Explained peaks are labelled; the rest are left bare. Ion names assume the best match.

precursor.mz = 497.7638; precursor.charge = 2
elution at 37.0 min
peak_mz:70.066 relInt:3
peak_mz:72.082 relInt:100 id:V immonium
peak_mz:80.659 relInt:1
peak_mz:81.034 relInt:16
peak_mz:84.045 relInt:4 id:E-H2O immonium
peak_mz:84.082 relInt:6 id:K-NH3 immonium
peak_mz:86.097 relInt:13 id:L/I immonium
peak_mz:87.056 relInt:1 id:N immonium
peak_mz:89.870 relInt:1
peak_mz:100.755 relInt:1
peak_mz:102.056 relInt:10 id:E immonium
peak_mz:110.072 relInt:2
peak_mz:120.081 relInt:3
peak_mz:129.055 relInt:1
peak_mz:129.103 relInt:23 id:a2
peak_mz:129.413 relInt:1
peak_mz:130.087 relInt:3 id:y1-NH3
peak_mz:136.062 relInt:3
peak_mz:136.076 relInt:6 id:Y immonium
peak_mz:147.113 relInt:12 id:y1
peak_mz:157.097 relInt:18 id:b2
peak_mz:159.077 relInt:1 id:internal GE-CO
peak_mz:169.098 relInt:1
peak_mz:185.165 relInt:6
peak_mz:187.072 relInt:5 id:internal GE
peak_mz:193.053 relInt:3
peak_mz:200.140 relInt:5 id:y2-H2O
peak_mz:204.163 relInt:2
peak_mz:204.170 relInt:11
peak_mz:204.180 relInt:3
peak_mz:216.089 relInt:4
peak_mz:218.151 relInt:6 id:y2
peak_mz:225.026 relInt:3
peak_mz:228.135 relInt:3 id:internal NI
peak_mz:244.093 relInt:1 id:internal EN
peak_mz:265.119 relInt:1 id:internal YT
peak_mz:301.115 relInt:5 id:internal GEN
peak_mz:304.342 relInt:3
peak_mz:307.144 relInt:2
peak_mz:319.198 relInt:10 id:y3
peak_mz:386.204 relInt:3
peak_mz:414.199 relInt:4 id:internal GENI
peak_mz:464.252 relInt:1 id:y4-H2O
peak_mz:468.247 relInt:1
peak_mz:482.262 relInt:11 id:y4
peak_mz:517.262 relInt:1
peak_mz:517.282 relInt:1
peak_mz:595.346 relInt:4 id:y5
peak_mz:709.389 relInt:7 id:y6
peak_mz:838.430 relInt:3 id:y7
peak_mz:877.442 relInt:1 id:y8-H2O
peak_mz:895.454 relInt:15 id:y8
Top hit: VGENIYTAK (confidence 0.99)
Modified residues: none
Elemental formula: C44H71N11O15
Monoisotopic mass: 993.5131 Da
Explained intensity: 78%
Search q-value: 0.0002
Observed mass: 993.513 Da
Order taken from the database: none

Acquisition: Protein digestion was performed with trypsin. Spectrometer: Q Exactive.